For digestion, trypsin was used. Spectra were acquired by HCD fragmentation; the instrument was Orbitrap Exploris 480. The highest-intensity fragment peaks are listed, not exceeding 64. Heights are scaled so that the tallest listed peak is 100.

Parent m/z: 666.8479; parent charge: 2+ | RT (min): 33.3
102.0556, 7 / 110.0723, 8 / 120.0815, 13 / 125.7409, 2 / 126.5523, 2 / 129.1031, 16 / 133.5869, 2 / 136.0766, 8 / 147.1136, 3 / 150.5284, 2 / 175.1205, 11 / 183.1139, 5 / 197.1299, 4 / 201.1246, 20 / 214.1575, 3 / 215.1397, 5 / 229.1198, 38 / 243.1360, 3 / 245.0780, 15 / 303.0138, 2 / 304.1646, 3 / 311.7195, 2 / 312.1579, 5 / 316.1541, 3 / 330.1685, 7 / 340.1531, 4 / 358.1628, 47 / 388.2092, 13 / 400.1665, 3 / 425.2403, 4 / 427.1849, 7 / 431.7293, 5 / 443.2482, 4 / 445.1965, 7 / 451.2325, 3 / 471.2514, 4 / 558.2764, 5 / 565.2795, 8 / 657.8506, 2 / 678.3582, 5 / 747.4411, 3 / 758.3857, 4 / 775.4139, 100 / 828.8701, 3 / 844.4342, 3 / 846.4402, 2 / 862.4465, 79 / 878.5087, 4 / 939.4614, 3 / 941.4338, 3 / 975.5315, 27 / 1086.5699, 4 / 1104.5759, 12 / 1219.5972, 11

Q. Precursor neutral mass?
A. 1331.681 Da, which is the difference m/z − 1.00728 multiplied by 2.

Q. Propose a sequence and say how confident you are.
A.
- LDELSPLNFER (confidence 99%)

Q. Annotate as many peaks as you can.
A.
102.0556 → imm E
120.0815 → imm F
175.1205 → y1
201.1246 → a2
215.1397 → internal-EL-CO
229.1198 → b2
243.1360 → internal-EL
245.0780 → internal-DE
304.1646 → y2
330.1685 → a3
340.1531 → b3-H2O
358.1628 → b3
388.2092 → y6++
431.7293 → y7++
445.1965 → internal-DELS
451.2325 → y3
471.2514 → b4
558.2764 → b5
565.2795 → y4
657.8506 → parent-H2O++
678.3582 → y5
758.3857 → y6-NH3
775.4139 → y6
844.4342 → y7-H2O
862.4465 → y7
975.5315 → y8
1086.5699 → y9-H2O
1104.5759 → y9
1219.5972 → y10

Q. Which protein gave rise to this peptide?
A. Histidine kinase (C3Y92_18395, A0A4P6I4Z7, Solidesulfovibrio carbinolicus), residues 253 to 263.

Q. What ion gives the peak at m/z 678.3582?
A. m/z 678.3582: y5, the last 5 residues (LNFER), charge 1+.

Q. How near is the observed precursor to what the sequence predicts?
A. Taking 666.8433 as the calculated m/z, the error equals +6.8 ppm.

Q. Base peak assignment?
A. The ion observed at m/z 775.4139 is y6. It represents the last 6 residues (PLNFER), charge 1+.